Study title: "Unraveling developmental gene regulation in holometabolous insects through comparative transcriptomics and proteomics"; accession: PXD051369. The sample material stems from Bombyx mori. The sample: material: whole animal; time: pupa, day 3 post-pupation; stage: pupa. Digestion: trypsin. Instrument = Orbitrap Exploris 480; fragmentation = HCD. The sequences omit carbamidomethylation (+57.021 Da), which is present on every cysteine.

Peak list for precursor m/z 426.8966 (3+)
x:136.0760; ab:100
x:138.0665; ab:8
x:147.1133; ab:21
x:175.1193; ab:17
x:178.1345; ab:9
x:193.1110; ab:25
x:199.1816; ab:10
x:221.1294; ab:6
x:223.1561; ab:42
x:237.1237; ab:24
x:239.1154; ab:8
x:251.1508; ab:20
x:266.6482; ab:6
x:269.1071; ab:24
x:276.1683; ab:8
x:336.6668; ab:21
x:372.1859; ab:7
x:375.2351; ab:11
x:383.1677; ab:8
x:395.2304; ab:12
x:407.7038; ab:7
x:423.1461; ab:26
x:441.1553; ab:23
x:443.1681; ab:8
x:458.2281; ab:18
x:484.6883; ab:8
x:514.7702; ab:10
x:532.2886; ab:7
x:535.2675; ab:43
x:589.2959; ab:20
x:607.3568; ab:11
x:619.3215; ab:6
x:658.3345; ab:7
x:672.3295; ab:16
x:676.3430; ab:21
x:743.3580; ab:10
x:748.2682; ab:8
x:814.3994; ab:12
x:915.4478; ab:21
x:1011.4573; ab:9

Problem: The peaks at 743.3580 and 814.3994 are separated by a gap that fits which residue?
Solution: Observed 71.0414, residue mass 71.0371, matched to alanine (A).

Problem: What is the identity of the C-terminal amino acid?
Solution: Arginine (R)

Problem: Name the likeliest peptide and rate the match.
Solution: {"HIITAAHCVTR": 0.99}

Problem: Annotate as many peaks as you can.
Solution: {"y4": 535.2675, "a2": 223.1561, "y5^2": 336.6668, "y8": 915.4478, "b2": 251.1508, "y8^2": 458.2281, "y1": 175.1193, "y5": 672.3295, "y7": 814.3994, "y3": 375.2351, "b6": 607.3568, "y6": 743.3580, "y9^2": 514.7702, "y2": 276.1683, "y6^2": 372.1859, "y7^2": 407.7038}

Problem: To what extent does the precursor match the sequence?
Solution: Compared with the calculated m/z (426.8960), the error amounts to +1.3 ppm.

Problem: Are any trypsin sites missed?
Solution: Count: 0.